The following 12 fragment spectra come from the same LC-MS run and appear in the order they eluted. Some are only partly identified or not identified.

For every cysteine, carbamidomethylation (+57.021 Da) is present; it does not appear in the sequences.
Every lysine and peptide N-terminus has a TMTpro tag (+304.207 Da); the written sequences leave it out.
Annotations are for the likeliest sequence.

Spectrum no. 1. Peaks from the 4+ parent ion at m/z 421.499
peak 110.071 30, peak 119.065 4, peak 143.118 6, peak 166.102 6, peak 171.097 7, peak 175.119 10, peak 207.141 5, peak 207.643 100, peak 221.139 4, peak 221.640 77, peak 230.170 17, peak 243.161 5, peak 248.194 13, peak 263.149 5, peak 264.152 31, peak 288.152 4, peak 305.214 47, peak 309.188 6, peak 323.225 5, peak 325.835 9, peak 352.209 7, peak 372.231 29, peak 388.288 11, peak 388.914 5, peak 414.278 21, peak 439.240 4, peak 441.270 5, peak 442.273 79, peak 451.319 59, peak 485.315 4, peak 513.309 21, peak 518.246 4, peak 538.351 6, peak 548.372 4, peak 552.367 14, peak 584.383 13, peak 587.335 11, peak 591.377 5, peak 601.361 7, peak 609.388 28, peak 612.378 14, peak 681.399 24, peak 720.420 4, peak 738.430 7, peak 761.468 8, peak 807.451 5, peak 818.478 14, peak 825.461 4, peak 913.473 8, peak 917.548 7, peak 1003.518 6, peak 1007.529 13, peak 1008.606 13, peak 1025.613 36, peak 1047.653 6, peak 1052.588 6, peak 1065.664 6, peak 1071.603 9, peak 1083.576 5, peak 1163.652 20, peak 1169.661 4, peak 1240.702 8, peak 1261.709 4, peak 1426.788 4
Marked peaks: y1 (451.319) | y2 (548.372) | b1 (442.273) | b1^2 (221.640) | b2 (513.309) | a1 (414.278) | a2 (485.315) | int. LLDV (441.270) | imm H (110.071) | tag ion (305.214)
Likeliest peptide: HALLDVT(+79.97)PK via the M+1 peak, probability 0.40; alternatively anything else, probability 0.60

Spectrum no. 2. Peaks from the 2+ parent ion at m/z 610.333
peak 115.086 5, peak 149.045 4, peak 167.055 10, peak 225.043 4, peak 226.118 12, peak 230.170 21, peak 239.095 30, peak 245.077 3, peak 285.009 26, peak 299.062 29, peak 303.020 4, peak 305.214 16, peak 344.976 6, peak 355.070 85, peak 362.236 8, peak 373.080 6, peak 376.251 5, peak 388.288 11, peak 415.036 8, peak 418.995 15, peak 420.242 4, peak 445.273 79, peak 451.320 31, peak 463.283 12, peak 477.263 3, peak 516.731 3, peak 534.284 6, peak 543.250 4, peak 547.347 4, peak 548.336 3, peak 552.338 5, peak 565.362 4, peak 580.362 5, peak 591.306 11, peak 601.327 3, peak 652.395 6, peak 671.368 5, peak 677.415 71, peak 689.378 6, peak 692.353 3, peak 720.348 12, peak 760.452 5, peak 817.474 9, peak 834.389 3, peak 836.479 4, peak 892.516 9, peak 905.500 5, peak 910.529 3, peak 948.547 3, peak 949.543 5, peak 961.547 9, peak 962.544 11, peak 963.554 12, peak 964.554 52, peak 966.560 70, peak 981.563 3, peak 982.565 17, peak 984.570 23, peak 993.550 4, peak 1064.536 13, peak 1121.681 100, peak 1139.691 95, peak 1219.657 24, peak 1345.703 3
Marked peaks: no ion series assigned
Likeliest peptide: no reliable match

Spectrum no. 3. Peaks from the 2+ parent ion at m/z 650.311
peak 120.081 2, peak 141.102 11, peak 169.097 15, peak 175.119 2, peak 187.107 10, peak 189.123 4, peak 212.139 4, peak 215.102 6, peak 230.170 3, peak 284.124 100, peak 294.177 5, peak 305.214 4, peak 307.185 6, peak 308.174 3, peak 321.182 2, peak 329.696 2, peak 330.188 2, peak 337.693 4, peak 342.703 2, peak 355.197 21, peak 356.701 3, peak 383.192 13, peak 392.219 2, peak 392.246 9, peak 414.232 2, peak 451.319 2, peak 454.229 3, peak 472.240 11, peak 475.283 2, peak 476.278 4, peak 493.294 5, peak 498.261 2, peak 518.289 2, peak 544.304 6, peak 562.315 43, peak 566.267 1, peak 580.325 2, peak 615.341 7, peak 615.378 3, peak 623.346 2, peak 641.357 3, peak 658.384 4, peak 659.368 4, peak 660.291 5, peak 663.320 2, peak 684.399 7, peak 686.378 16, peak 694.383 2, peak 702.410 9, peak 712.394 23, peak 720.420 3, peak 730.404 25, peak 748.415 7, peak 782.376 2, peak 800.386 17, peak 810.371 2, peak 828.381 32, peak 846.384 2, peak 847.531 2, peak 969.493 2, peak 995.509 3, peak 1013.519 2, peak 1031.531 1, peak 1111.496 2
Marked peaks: y2 (189.123) | y5 (472.240) | b1 (392.246) | b2 (493.294) | b3 (660.291) | b5 (828.381) | b8 (1111.496) | y5-H2O (454.229) | b2-H2O (475.283) | b3-H3PO4 (562.315) | b4-H3PO4 (659.368) | b5-H3PO4 (730.404) | b5-H2O (810.371) | b8-H3PO4 (1013.519) | a5 (800.386) | int. PAD (284.124) | int. PADV (383.192) | tag ion (305.214)
Likeliest peptide: STS(+79.97)PAPADVA, probability 0.98
Calculated mass: 1298.6080 Da | Explained intensity: 56% | Protein match: Ras GTPase-activating protein-binding protein 1 (G3bp1, P97855) | Position in protein: 229-238 | Cleavage: one end was not made by the enzyme

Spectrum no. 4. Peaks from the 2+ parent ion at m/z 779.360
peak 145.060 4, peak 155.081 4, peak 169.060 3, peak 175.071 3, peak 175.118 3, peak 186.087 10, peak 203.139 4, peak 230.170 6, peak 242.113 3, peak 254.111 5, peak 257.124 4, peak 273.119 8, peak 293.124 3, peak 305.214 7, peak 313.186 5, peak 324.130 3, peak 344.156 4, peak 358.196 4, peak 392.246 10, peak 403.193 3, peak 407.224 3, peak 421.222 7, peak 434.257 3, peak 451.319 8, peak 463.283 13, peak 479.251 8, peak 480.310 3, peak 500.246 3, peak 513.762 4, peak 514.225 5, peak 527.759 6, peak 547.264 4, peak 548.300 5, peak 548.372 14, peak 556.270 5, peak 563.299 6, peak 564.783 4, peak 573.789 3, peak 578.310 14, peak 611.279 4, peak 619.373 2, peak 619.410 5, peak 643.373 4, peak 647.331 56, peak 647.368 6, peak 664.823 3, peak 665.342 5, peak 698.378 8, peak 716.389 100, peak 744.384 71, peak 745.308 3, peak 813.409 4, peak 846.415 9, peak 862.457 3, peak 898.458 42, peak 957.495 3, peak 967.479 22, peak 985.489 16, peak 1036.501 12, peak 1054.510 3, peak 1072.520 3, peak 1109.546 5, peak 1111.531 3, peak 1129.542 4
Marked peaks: y2 (203.139) | y9 (813.409) | b1 (392.246) | b2 (463.283) | b3 (578.310) | b4 (745.308) | y3-H2O (313.186) | b4-H3PO4 (647.331) | b5-H3PO4 (744.384) | b7-H3PO4 (898.458) | b8-H3PO4 (985.489) | b9-H3PO4 (1072.520) | b10-H3PO4 (1129.542) | int. PGS (242.113) | int. GQA (257.124) | int. SGQ (273.119) | int. SGQA (344.156) | int. PGSSGQ (514.225) | tag ion (305.214)
Likeliest peptide: SADS(+79.97)PPGSSGQAL, probability 0.99
Calculated mass: 1556.7044 Da | Explained intensity: 46% | Protein match: Sine oculis-binding protein homolog (Sobp, Q0P5V2) | Position in protein: 594-606 | Cleavage: one end was not made by the enzyme

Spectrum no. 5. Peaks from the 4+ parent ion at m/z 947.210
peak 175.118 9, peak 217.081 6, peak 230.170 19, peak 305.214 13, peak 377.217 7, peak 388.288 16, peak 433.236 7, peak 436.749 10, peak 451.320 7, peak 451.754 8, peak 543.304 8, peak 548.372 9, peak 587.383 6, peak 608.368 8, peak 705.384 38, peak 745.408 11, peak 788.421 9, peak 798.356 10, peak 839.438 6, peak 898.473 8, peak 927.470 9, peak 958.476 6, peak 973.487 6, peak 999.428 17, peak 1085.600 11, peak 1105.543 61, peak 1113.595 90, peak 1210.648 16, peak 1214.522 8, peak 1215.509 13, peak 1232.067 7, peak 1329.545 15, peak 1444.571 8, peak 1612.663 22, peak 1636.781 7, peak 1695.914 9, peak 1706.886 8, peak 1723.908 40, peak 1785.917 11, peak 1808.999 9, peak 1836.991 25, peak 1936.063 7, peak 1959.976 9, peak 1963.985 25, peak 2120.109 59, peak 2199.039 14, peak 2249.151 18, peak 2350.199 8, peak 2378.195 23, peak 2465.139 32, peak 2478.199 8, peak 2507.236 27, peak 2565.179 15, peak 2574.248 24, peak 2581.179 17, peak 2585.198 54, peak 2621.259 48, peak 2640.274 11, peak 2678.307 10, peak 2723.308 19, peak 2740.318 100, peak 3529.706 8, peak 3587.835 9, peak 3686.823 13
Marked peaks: y1 (175.118) | y6 (798.356) | y8 (999.428) | y10 (1214.522) | y11 (1329.545) | y12 (1444.571) | y14 (1612.663) | y17 (2199.039) | b5^2 (451.754) | b7 (1113.595) | b8 (1210.648) | y20-H3PO4 (2478.199) | b4-NH3 (788.421) | b11-H3PO4^2 (745.408) | a7 (1085.600) | int. PGK (587.383) | tag ion (305.214)
Likeliest peptide: RQESPPNPPIS(+79.97)PGKPAN(+0.98)DTNSNNNMTYR, probability 0.85; alternatively anything else, probability 0.15
Calculated mass: 3784.8125 Da | Explained intensity: 24% | Protein match: Activating transcription factor 7-interacting protein 1 (Atf7ip, Q7TT18) | Position in protein: 697-724

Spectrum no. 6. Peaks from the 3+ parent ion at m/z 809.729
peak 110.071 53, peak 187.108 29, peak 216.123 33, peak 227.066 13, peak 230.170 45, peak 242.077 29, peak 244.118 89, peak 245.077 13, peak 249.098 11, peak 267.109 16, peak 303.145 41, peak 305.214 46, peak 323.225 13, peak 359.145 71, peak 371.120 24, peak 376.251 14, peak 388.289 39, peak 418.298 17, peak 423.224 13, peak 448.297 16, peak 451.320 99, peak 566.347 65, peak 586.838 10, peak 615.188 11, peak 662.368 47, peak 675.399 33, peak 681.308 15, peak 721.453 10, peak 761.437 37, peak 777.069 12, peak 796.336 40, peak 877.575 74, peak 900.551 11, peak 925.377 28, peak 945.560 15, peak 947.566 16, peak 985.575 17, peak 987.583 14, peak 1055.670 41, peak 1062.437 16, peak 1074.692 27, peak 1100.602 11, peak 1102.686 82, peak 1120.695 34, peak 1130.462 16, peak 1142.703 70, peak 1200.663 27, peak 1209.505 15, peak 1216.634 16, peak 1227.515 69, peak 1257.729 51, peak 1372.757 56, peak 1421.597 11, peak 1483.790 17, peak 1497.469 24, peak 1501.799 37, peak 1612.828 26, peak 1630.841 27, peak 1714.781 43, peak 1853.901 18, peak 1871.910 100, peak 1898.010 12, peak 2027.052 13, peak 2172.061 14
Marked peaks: y2 (303.145) | y9 (1130.462) | y10 (1227.515) | b1 (376.251) | b5 (1200.663) | y10-H2O (1209.505) | b3-H3PO4 (877.575) | b5-H3PO4 (1102.686) | b12-H3PO4 (1898.010) | b13-H3PO4 (2027.052) | precursor-H3PO4^3 (777.069) | int. PPVE (423.224) | int. PPVEEE (681.308) | imm H (110.071) | tag ion (305.214)
Likeliest peptide: AKS(+79.97)PQPPVEEEDEHF, probability 0.90
Calculated mass: 2426.1652 Da | Explained intensity: 24% | Protein match: Heterogeneous nuclear ribonucleoprotein U (Hnrnpu, Q8VEK3) | Position in protein: 245-259 | Cleavage: one end was not made by the enzyme

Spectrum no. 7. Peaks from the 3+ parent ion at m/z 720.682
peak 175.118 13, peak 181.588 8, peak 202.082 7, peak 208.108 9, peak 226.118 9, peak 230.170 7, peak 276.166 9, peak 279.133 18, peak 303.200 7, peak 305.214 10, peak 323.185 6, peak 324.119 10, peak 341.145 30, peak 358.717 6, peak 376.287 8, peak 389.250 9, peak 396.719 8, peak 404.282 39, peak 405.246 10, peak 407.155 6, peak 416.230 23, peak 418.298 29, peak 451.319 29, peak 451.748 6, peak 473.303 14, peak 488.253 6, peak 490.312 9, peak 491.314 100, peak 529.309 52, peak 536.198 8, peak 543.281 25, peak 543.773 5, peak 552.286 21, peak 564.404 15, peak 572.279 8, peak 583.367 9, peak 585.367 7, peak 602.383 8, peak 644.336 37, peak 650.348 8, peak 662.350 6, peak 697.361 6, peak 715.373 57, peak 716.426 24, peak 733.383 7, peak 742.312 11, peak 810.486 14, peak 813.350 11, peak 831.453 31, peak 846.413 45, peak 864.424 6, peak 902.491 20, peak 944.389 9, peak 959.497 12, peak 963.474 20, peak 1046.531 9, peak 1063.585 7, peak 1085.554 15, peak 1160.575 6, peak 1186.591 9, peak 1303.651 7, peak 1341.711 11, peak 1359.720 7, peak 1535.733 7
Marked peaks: y1 (175.118) | y2 (276.166) | y3 (389.250) | y6 (742.312) | y7 (813.350) | y8 (944.389) | b1 (404.282) | b2 (491.314) | b4 (716.426) | b5 (831.453) | b6 (902.491) | y5-H3PO4 (529.309) | y6-H3PO4 (644.336) | y7-H3PO4 (715.373) | y8-H3PO4 (846.413) | y9-H3PO4 (959.497) | y10-H3PO4 (1046.531) | y11-H3PO4 (1160.575) | b2-H2O (473.303) | b8-H2O (1085.554) | a1 (376.287) | int. NS (202.082) | int. PQ (226.118) | int. PQD (341.145) | tag ion (305.214)
Likeliest peptide: VSPQDANSLMAN(+0.98)GT(+79.97)LTR, probability 0.90
Calculated mass: 2159.0254 Da | Explained intensity: 58%

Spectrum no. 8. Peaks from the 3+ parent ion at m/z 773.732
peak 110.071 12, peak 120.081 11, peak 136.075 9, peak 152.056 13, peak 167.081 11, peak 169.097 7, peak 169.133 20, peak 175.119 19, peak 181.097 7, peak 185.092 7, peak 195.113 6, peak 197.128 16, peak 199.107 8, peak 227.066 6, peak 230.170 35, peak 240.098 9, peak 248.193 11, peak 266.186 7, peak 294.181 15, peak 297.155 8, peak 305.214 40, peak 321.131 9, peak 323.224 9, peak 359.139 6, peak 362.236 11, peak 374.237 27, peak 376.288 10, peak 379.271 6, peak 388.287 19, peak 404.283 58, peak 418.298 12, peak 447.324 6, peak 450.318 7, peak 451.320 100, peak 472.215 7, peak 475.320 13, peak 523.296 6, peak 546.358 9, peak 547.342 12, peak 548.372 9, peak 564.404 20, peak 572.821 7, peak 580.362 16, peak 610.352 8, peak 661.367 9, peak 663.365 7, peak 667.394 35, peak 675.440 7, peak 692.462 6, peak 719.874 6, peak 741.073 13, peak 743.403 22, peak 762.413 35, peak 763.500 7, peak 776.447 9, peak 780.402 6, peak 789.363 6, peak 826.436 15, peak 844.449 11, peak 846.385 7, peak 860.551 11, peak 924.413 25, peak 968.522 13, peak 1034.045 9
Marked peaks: y1 (451.320) | y2 (564.404) | y3 (692.462) | y4 (763.500) | y5 (860.551) | b1 (404.283) | b3 (661.367) | b4 (762.413) | y3-NH3 (675.440) | a1 (376.288) | int. PAQ (297.155) | int. PCT (359.139) | tag ion (305.214)
Likeliest peptide: VPCTPVACST(+79.97)PAQLK via the M+2 peak, probability 0.55; alternatively VPCTPVACS(+79.97)TPAQLK via the M+2 peak, probability 0.20; alternatively anything else, probability 0.25

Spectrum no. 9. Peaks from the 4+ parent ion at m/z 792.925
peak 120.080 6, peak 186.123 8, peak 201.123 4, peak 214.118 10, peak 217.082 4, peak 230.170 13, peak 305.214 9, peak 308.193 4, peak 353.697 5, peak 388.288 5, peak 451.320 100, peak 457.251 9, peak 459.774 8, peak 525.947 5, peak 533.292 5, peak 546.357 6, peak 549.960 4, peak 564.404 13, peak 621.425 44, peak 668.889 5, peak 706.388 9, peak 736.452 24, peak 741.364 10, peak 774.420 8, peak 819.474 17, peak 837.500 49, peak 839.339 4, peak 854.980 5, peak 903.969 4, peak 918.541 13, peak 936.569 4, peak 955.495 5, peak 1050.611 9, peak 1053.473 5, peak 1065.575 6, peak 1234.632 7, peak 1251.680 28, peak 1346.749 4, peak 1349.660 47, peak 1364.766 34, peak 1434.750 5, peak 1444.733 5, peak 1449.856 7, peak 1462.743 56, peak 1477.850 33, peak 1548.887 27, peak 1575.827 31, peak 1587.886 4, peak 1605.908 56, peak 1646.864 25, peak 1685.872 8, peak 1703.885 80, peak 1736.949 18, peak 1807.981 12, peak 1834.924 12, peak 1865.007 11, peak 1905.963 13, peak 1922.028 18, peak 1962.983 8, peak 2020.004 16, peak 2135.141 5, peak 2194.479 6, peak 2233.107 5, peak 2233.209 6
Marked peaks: y1 (451.320) | y2 (564.404) | y3 (621.425) | y4 (736.452) | y5 (837.500) | y6 (936.569) | y7 (1050.611) | b2^2 (459.774) | b5 (1234.632) | b6 (1349.660) | b7 (1462.743) | b8 (1575.827) | b9 (1646.864) | b10 (1703.885) | b11 (1834.924) | b12 (1905.963) | b13 (1962.983) | b14 (2020.004) | b16 (2233.107) | b6-H3PO4 (1251.680) | b7-H3PO4 (1364.766) | b7-H2O (1444.733) | b8-H3PO4 (1477.850) | b9-H3PO4 (1548.887) | b10-H3PO4 (1605.908) | b10-H2O (1685.872) | b11-H3PO4 (1736.949) | b12-H3PO4 (1807.981) | b13-H3PO4 (1865.007) | b14-H3PO4 (1922.028) | b16-H3PO4 (2135.141) | a7 (1434.750) | int. VN-CO (186.123) | int. VT (201.123) | int. VN (214.118) | int. TN(+0.98) (217.082) | tag ion (305.214)
Likeliest peptide: T(+79.97)KSNDDLLAGMAGGVNVTN(+0.98)GIK, probability 0.90
Calculated mass: 3167.6719 Da | Explained intensity: 83% | Protein match: Cytospin-A (Specc1l, Q2KN98) | Position in protein: 52-73

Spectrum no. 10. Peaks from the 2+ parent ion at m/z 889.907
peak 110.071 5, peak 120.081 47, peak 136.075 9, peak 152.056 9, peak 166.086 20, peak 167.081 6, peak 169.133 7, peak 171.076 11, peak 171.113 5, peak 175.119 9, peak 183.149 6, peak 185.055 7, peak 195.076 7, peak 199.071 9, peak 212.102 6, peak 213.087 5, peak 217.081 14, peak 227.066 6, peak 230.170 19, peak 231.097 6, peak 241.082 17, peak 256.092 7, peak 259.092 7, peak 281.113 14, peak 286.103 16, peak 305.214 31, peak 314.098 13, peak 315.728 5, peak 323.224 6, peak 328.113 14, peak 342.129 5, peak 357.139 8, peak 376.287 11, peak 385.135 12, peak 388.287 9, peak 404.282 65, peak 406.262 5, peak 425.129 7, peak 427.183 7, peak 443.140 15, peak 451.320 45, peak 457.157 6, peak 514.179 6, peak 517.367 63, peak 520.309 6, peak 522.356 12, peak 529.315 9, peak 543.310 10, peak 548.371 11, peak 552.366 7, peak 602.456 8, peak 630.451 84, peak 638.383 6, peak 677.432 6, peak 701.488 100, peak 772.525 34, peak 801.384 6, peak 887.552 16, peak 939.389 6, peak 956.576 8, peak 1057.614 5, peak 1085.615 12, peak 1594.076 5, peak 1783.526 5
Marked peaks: y1 (166.086) | y2 (281.113) | b1 (404.282) | b2 (517.367) | b3 (630.451) | b4 (701.488) | b5 (772.525) | b6 (887.552) | b7-H3PO4 (956.576) | b8-H3PO4 (1085.615) | a1 (376.287) | a3 (602.456) | int. EE-CO (231.097) | int. EE-H2O (241.082) | int. EE (259.092) | imm F (120.081) | tag ion (305.214)
Likeliest peptide: VLLAADS(+79.97)EEEGDF, probability 0.99
Calculated mass: 1777.7984 Da | Explained intensity: 56% | Protein match: Mediator of DNA damage checkpoint protein 1 (Mdc1, Q5PSV9) | Position in protein: 162-174 | Cleavage: one end was not made by the enzyme

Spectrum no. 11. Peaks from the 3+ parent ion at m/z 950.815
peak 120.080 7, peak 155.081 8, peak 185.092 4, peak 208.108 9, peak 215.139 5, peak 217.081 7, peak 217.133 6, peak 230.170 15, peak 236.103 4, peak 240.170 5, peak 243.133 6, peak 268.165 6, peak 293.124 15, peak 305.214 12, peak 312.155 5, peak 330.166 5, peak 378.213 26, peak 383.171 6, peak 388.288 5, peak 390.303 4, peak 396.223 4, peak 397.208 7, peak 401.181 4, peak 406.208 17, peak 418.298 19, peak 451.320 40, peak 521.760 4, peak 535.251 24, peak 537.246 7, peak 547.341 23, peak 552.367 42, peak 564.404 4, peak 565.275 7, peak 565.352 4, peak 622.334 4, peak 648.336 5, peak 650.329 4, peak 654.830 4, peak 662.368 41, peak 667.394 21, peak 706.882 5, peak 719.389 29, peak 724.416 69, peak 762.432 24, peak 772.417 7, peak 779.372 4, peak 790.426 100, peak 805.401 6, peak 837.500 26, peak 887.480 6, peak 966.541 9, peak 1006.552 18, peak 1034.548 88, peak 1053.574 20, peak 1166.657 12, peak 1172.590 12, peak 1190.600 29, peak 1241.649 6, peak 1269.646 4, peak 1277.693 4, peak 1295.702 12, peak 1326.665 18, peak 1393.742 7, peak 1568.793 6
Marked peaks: y1 (451.320) | y2 (552.367) | y3 (667.394) | y4 (724.416) | y5 (837.500) | y6 (966.541) | y7 (1053.574) | y8 (1166.657) | y9 (1295.702) | b1 (418.298) | b2 (547.341) | b3 (662.368) | b4 (719.389) | b5 (790.426) | b6 (887.480) | b7 (1034.548) | y9-H2O (1277.693) | b5-H2O (772.417) | b9-H3PO4 (1190.600) | a1 (390.303) | a5 (762.432) | a7 (1006.552) | int. PG (155.081) | int. SP (185.092) | int. IE-CO (215.139) | int. SE (217.081) | int. IE (243.133) | int. PGI (268.165) | int. ELS-H2O (312.155) | int. ELS (330.166) | int. PGIE (397.208) | imm F (120.080) | tag ion (305.214)
Likeliest peptide: LEN(+0.98)GAPFS(+79.97)SPGIELSELGDTK, probability 0.90
Calculated mass: 2849.4233 Da | Explained intensity: 74% | Protein match: Rho GTPase-activating protein 31 (Arhgap31, A6X8Z5) | Position in protein: 1108-1128

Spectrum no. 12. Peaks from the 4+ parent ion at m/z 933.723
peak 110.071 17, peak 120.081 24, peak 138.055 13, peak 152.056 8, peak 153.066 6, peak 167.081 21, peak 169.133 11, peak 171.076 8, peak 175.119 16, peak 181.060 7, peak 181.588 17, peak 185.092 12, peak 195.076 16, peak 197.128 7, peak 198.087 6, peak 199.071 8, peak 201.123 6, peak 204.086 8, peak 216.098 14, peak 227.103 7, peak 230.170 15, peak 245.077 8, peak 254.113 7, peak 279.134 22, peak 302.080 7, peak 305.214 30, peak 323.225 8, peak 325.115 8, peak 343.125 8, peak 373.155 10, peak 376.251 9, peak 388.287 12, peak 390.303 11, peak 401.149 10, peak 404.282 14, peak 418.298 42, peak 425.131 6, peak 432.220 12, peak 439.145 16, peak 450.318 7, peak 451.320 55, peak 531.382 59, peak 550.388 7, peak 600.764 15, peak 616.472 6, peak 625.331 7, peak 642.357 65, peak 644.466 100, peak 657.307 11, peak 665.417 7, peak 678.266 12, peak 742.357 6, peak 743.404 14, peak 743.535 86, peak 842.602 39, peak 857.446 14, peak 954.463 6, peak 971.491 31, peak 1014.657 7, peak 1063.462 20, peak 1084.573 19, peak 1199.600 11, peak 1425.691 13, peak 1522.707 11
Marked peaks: y1 (175.119) | y4 (432.220) | y6 (642.357) | y7 (743.404) | y8 (857.446) | y9 (971.491) | y10 (1084.573) | y11 (1199.600) | y13 (1425.691) | b1 (418.298) | b2 (531.382) | b3 (644.466) | b4 (743.535) | b5 (842.602) | b7 (1014.657) | y6-NH3 (625.331) | y9-NH3 (954.463) | a1 (390.303) | a3 (616.472) | int. PS-H2O (167.081) | int. PS (185.092) | int. NT-H2O (198.087) | int. NT (216.098) | int. EP (227.103) | int. ED (245.077) | tag ion (305.214)
Likeliest peptide: ILLVVN(+0.98)GSTQAT(+79.97)NLEPSPSPEDLNNTPLGAER, probability 0.80; alternatively anything else, probability 0.20

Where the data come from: Organism(s): Mus musculus. Conditions of this sample: material: chondrocytes; extract: phosphopeptide enriched (Fe-NTA); fraction: 04. The digest was prepared with trypsin. MS/MS acquired on Orbitrap Fusion Lumos.